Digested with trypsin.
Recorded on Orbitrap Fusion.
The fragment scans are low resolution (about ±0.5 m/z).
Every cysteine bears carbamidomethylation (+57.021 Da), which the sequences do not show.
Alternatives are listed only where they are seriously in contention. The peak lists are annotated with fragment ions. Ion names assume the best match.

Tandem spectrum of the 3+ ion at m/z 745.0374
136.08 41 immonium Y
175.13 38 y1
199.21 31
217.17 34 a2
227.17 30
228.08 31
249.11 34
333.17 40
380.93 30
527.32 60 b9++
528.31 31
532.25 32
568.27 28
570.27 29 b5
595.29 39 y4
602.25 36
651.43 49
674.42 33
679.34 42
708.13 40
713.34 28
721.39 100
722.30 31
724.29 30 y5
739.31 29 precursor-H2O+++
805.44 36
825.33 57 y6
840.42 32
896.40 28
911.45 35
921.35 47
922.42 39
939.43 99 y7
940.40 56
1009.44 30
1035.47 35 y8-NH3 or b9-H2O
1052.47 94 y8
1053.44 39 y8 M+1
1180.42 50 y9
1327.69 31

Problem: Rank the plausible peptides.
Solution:
  MLNPNLEQIQLNTEEYQR | confident

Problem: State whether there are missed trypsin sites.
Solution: It has none.

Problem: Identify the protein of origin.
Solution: UBA/THIF-type NAD/FAD binding fold (Tery_1108, Q116V2), residues 1 to 18.

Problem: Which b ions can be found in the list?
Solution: b5 and b9.

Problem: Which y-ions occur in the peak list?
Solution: y1, y4, y5, y6, y7, y8 and y9.